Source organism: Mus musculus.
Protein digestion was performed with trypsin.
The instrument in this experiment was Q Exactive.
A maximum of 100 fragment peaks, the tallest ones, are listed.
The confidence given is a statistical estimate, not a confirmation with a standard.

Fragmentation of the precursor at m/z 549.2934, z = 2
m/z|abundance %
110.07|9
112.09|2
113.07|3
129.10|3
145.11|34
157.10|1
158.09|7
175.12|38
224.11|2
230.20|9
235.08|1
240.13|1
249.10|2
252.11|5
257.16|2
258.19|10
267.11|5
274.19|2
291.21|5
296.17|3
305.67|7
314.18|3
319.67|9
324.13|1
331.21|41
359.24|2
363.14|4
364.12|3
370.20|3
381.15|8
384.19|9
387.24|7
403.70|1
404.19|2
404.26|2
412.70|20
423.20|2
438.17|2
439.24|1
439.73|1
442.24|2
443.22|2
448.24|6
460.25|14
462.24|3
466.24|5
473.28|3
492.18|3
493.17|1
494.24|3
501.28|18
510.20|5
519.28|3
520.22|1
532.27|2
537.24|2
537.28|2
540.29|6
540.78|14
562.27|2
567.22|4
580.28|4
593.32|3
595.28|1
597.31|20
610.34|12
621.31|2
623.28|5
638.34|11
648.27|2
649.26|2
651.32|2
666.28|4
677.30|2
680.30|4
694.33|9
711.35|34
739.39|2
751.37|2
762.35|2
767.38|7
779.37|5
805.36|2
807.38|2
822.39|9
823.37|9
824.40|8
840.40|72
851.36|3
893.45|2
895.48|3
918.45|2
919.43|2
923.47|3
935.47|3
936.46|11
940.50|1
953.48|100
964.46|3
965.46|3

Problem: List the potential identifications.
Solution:
* [+144.1021]-IENHEGVR: 0.99

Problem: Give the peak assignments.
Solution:
110.07  imm. H
112.09  imm. R-NH3
129.10  int(GV-CO)
145.11  intact tag
157.10  int(GV)
158.09  y(1)-NH3+
175.12  y(1)+
224.11  int(NH-CO)
230.20  a(1)+
249.10  int(HE-H2O)
252.11  int(NH)
257.16  y(2)-NH3+
258.19  b(1)+
267.11  int(HE)
274.19  y(2)+
314.18  y(3)-NH3+
319.67  b(4)++
324.13  int(HEG)
331.21  y(3)+
359.24  a(2)+
363.14  int(ENH-H2O)
381.15  int(ENH)
384.19  b(5)++
387.24  b(2)+
403.70  b(6)-H2O++
404.19  b(6)-NH3++
412.70  b(6)++
423.20  int(HEGV)
438.17  int(NHEG)
442.24  y(4)-H2O+
443.22  y(4)-NH3+
460.25  y(4)+
462.24  b(7)++
473.28  a(3)+
501.28  b(3)+
510.20  int(ENHE)
540.29  p-H2O++
540.78  p-NH3++
580.28  y(5)-NH3+
597.31  y(5)+
610.34  a(4)+
621.31  b(4)-NH3+
638.34  b(4)+
694.33  y(6)-NH3+
711.35  y(6)+
739.39  a(5)+
767.38  b(5)+
807.38  b(6)-NH3+
822.39  y(7)-H2O+
823.37  y(7)-NH3+
824.40  b(6)+
840.40  y(7)+
895.48  a(7)+
923.47  b(7)+

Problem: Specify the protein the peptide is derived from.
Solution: Pyruvate kinase PKM (Pkm, P52480), residues 271 to 278.